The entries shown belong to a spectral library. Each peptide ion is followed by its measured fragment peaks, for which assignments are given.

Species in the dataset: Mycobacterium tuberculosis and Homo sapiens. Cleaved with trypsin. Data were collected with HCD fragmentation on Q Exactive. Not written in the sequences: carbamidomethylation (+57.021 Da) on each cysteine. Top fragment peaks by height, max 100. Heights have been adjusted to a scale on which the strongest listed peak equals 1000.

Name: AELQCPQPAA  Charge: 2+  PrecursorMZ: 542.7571
  101.071   173 imm Q
  102.055   102 imm E
  111.044   38
  115.087   241
  116.016   22
  125.060   19
  129.065   45
  131.117   57
  133.043   60 imm C(cam)
  133.086   114
  141.102   447
  146.092   68
  147.076   18
  155.070   50
  155.081   70
  161.092   162 y2
  169.097   688
  173.092   309 a2
  181.097   21
  197.128   24
  198.124   65
  201.086   630 b2
  213.069   28
  215.138   21
  225.123   64
  226.118   552
  230.094   23
  232.074   49
  240.080   23
  240.134   32 y3-H2O
  241.063   49
  242.149   341
  252.134   22
  257.106   20
  258.091   79
  258.144   1000 y3
  259.176   38
  261.101   20
  271.086   29
  271.130   28
  272.068   30
  275.116   116
  278.149   26
  280.128   20
  286.176   27 a3
  289.096   124
  296.159   19 b3-H2O
  297.155   52 internal-QPA
  301.632   20
  314.171   176 b3
  331.197   70
  343.106   36
  350.161   24
  353.180   50 internal-ELQ-H2O
  358.153   18
  358.673   41
  361.116   104
  368.143   43
  368.185   42
  369.122   63
  371.192   29 internal-ELQ
  377.182   27
  385.153   23
  386.148   418 internal-QCP
  394.206   36 internal-PQPA
  402.179   145 internal-LQC
  414.233   19 a4
  424.219   27 b4-H2O
  426.198   73
  442.229   158 b4
  457.185   26
  459.256   70
  466.230   31 y5-NH3
  471.165   20
  472.149   39
  474.202   44
  483.256   58 y5
  489.177   26
  496.195   29
  497.180   35
  511.242   28
  514.204   33 internal-QCPQ
  516.256   27
  539.288   33
  554.241   18
  568.218   29
  569.205   21
  574.264   31 a5
  584.247   34 b5-H2O
  585.235   50 b5-NH3
  586.232   51
  602.258   287 b5
  610.265   19
  627.289   61
  643.286   41 y6
  699.312   44 b6
  716.338   52
  809.358   19 b7-H2O
  810.354   26
  827.368   108 b7
Conf.: very strong